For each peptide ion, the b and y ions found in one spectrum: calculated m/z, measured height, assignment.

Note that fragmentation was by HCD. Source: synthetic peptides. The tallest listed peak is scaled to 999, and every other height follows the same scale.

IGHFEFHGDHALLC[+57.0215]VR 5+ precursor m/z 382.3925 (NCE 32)
[
(171.113, 35) [b2]
(175.119, 531) [y1]
(217.613, 29) [y3²⁺]
(274.155, 34) [y4²⁺]
(274.187, 403) [y2]
(290.166, 31) [y7³⁺]
(308.172, 147) [b3]
(393.177, 114) [b10³⁺]
(434.218, 999) [y3]
(455.240, 46) [b4]
(520.733, 114) [b9²⁺]
(547.302, 867) [y4]
(584.283, 69) [b5]
(589.262, 322) [b10²⁺]
(624.781, 140) [b11²⁺]
(660.386, 243) [y5]
(662.833, 40) [y11²⁺]
(731.423, 61) [y6]
(868.410, 27) [b7]
(869.418, 32) [y14²⁺]
(1040.458, 131) [b9]
]

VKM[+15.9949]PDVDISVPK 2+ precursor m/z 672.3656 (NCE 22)
[
(228.171, 525) [b2]
(244.166, 369) [y2]
(375.206, 466) [b3]
(430.266, 24) [y4]
(543.350, 90) [y5]
(558.784, 365) [y10²⁺]
(587.286, 13) [b5]
(622.831, 177) [y11²⁺]
(658.377, 14) [y6]
(757.445, 19) [y7]
(801.381, 76) [b7]
(914.465, 14) [b8]
(969.525, 999) [y9]
(1100.566, 258) [b10]
(1116.561, 477) [y10]
]

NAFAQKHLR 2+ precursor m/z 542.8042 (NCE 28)
[
(175.119, 516) [y1]
(186.087, 339) [b2]
(288.203, 146) [y2]
(333.156, 384) [b3]
(341.211, 386) [y5²⁺]
(425.262, 462) [y3]
(450.264, 999) [y7²⁺]
(485.783, 420) [y8²⁺]
(553.357, 206) [y4]
(681.415, 389) [y5]
(752.453, 687) [y6]
(899.521, 613) [y7]
(910.489, 127) [b8]
]

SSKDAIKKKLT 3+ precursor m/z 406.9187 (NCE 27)
[
(120.066, 999) [y1]
(175.071, 256) [b2]
(309.221, 267) [y5²⁺]
(418.193, 406) [b4]
(489.230, 457) [b5]
(489.340, 485) [y4]
(493.803, 311) [b9²⁺]
(522.842, 871) [y9²⁺]
(550.345, 805) [b10²⁺]
(566.358, 921) [y10²⁺]
(602.314, 287) [b6]
(617.434, 423) [y5]
]

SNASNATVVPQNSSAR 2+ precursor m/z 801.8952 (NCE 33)
[
(175.119, 51) [y1]
(202.082, 177) [b2]
(273.119, 113) [b3]
(333.188, 24) [y3]
(360.151, 28) [b4]
(420.220, 22) [y4]
(534.263, 28) [y5]
(545.231, 67) [b6]
(646.279, 22) [b7]
(662.322, 38) [y6]
(745.348, 38) [b8]
(759.374, 999) [y7]
(858.443, 427) [y8]
(957.511, 230) [y9]
(1058.559, 308) [y10]
(1129.596, 139) [y11]
(1243.639, 74) [y12]
(1330.671, 62) [y13]
]

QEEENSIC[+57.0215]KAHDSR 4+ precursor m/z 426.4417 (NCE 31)
[
(175.119, 87) [y1]
(257.622, 96) [y4²⁺]
(262.151, 763) [y2]
(291.805, 66) [y7³⁺]
(293.141, 58) [y5²⁺]
(357.188, 127) [y6²⁺]
(358.510, 43) [y9³⁺]
(377.178, 217) [y3]
(387.151, 27) [b3]
(396.524, 36) [y10³⁺]
(437.203, 999) [y7²⁺]
(442.863, 72) [b11³⁺]
(493.745, 246) [y8²⁺]
(514.237, 276) [y4]
(537.261, 223) [y9²⁺]
(585.274, 553) [y5]
(594.283, 105) [y10²⁺]
(658.804, 36) [y11²⁺]
(713.369, 85) [y6]
(873.400, 88) [y7]
]

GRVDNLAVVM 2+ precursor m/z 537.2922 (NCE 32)
[
(150.058, 248) [y1]
(249.127, 314) [y2]
(328.180, 50) [b6²⁺]
(363.698, 65) [b7²⁺]
(428.225, 65) [b4]
(542.268, 79) [b5]
(655.352, 196) [b6]
(726.389, 788) [b7]
(825.458, 999) [b8]
(924.526, 122) [b9]
]

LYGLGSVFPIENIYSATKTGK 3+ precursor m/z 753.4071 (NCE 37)
[
(147.113, 248) [y1]
(204.134, 241) [y2]
(277.155, 672) [b2]
(305.182, 380) [y3]
(334.176, 999) [b3]
(433.277, 144) [y4]
(504.282, 118) [b5]
(534.325, 260) [y5]
(605.362, 251) [y6]
(692.394, 739) [y7]
(711.385, 372) [y13²⁺]
(784.920, 231) [y14²⁺]
(837.451, 187) [b8]
(855.457, 825) [y8]
(968.541, 168) [y9]
(1082.584, 241) [y10]
(1211.627, 269) [y11]
(1324.711, 111) [y12]
(1421.763, 663) [y13]
]